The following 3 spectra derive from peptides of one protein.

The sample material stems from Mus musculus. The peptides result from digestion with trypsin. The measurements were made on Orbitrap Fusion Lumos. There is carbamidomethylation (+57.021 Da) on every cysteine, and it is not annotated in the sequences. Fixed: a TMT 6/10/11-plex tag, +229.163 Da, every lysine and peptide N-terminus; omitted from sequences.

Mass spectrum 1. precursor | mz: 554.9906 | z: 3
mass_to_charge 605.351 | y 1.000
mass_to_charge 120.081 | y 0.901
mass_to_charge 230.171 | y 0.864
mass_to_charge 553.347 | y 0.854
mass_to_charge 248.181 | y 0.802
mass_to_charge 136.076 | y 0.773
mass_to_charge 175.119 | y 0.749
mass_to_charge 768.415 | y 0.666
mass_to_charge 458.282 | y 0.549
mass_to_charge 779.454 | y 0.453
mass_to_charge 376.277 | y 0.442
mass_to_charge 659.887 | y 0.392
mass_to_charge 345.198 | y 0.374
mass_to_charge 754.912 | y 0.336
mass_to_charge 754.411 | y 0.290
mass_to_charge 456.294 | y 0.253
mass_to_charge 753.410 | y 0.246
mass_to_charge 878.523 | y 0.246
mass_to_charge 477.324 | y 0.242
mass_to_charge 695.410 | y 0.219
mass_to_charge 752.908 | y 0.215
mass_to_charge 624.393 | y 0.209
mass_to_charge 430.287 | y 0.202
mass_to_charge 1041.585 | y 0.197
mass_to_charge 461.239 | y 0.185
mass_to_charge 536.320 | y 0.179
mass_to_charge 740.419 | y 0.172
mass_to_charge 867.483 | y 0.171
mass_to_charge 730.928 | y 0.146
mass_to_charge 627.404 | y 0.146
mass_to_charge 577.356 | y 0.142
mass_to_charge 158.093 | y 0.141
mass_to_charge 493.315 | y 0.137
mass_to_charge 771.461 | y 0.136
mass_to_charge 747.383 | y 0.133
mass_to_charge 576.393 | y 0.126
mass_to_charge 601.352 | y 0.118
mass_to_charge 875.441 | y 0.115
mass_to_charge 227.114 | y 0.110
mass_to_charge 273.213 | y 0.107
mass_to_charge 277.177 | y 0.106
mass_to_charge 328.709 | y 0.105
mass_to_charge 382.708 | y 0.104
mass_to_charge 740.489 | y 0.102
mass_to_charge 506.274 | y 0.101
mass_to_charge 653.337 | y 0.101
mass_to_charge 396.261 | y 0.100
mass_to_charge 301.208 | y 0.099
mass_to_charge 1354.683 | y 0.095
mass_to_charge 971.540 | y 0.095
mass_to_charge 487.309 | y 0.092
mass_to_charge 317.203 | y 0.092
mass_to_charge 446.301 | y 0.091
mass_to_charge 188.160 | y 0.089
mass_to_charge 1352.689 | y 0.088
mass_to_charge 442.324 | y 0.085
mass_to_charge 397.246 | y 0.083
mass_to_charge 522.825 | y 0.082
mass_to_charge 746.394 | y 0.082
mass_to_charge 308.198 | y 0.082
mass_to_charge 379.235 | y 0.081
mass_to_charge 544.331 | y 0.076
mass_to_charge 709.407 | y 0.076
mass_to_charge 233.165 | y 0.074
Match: DLFYVSRPPLAR
Confidence in the match: 99%
Competing matches: none
Assignments:
- 175.119: y1
- 456.294: y4
- 553.347: y5
- 277.177: y5^2
- 659.887: y11^2
- 345.198: b1
- 458.282: b2
- 605.351: b3
- 768.415: b4
- 867.483: b5
- 709.407: b10^2
- 158.093: y1-NH3
- 536.320: y5-NH3
- 779.454: y7-NH3
- 878.523: y8-NH3
- 1041.585: y9-NH3
- 317.203: a1
- 430.287: a2
- 577.356: a3
- 740.419: a4
- 308.198: internal-PPL
- 379.235: internal-PPLA
- 506.274: internal-YVSR
- 120.081: F immonium
- 136.076: Y immonium
- 230.171: intact tag

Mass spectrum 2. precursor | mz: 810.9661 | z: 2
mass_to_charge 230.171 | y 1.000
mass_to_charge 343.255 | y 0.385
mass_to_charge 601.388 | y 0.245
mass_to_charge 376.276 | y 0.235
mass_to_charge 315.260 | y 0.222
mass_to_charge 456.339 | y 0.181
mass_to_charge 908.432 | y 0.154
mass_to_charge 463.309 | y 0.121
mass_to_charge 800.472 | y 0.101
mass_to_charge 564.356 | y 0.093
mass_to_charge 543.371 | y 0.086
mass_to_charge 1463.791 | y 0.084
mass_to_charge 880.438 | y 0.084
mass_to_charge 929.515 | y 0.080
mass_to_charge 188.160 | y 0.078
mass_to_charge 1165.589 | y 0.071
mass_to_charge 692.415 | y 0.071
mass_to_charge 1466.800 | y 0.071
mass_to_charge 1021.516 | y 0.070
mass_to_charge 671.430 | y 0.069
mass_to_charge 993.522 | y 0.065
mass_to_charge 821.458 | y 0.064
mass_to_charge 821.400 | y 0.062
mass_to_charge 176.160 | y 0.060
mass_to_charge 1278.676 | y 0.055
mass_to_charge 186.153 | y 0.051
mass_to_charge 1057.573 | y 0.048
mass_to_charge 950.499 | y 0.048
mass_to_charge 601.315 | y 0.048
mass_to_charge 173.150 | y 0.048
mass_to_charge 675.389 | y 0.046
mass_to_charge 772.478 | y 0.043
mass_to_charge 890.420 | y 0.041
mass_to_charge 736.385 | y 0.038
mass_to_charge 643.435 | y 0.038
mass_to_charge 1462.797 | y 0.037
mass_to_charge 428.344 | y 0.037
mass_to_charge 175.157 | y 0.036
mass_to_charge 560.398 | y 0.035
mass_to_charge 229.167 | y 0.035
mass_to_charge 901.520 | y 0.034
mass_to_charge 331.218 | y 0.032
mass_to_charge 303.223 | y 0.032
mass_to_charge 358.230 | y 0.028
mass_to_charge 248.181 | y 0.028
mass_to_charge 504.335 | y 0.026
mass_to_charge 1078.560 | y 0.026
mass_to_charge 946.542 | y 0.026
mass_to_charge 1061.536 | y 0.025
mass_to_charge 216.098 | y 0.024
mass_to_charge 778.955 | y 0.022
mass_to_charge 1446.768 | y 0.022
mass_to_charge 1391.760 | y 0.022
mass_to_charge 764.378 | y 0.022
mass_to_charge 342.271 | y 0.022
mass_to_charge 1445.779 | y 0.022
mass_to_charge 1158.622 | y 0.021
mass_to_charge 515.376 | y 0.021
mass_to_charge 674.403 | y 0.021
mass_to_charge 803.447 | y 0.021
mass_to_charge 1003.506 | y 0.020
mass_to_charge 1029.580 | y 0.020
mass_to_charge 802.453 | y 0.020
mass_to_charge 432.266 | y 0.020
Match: LLSQEEQTSK
Confidence in the match: 99%
Competing matches: none
Assignments:
- 376.276: y1
- 463.309: y2
- 564.356: y3
- 692.415: y4
- 821.458: y5
- 950.499: y6
- 1078.560: y7
- 1165.589: y8
- 1278.676: y9
- 343.255: b1
- 456.339: b2
- 543.371: b3
- 671.430: b4
- 800.472: b5
- 929.515: b6
- 1057.573: b7
- 1158.622: b8
- 674.403: y4-H2O
- 675.389: y4-NH3
- 803.447: y5-H2O
- 1061.536: y7-NH3
- 315.260: a1
- 428.344: a2
- 515.376: a3
- 643.435: a4
- 772.478: a5
- 901.520: a6
- 1029.580: a7
- 802.453: p-NH3^2
- 216.098: internal-SQ
- 230.171: intact tag

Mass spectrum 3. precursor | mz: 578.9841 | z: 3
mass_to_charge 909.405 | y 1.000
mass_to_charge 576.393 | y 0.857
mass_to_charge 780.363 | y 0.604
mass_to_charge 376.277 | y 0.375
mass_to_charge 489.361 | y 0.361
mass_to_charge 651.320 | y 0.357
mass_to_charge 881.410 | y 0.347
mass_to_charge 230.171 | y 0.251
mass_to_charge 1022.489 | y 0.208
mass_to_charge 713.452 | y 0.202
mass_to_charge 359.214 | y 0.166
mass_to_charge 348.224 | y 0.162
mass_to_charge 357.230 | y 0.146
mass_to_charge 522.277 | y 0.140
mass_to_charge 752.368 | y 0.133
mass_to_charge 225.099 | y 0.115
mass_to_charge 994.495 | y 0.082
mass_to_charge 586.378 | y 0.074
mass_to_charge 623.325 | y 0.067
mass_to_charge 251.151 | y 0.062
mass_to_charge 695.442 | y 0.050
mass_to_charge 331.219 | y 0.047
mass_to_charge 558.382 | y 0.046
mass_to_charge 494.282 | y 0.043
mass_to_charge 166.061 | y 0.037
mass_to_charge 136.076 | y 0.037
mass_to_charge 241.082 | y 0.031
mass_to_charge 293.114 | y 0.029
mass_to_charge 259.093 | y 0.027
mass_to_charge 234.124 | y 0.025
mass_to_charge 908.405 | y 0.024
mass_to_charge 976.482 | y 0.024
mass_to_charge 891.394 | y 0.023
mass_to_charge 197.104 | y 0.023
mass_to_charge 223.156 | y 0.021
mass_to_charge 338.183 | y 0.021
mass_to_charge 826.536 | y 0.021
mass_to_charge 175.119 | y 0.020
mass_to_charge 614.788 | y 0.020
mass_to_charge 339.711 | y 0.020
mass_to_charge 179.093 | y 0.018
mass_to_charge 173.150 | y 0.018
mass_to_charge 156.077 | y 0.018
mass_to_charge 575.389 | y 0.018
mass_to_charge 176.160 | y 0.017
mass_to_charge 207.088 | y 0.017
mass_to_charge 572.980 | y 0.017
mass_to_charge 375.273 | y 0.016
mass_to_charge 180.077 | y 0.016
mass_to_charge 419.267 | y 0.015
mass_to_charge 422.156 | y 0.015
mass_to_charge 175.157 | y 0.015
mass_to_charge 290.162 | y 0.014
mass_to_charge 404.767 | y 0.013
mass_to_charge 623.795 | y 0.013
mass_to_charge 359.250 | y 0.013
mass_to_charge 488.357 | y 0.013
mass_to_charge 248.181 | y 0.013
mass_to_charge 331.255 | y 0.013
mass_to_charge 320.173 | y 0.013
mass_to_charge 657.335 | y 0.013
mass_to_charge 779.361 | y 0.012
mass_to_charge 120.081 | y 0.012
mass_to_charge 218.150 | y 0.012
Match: EYEEEIHSLK
Confidence in the match: 99%
Competing matches: none
Assignments:
- 376.277: y1
- 489.361: y2
- 576.393: y3
- 713.452: y4
- 357.230: y4^2
- 826.536: y5
- 359.214: b1
- 522.277: b2
- 651.320: b3
- 780.363: b4
- 909.405: b5
- 1022.489: b6
- 623.795: b8^2
- 359.250: y1-NH3
- 558.382: y3-H2O
- 695.442: y4-H2O
- 348.224: y4-H2O^2
- 404.767: y5-H2O^2
- 891.394: b5-H2O
- 614.788: b8-H2O^2
- 331.219: a1
- 494.282: a2
- 623.325: a3
- 752.368: a4
- 881.410: a5
- 994.495: a6
- 572.980: p-H2O^3
- 197.104: internal-HS-CO
- 207.088: internal-HS-H2O
- 223.156: internal-IH-CO
- 225.099: internal-HS
- 241.082: internal-EE-H2O
- 251.151: internal-IH
- 259.093: internal-EE
- 293.114: internal-YE
- 320.173: internal-IHS-H2O
- 338.183: internal-IHS
- 422.156: internal-YEE
- 136.076: Y immonium
- 230.171: intact tag

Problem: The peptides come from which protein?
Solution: Ras/Rap GTPase-activating protein SynGAP (Syngap1, F6SEU4).

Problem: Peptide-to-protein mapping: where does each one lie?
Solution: DLFYVSRPPLAR (804-815), EYEEEIHSLK (1194-1203), LLSQEEQTSK (1220-1229).

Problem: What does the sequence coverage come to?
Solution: Coverage 2% (32/1340 residues).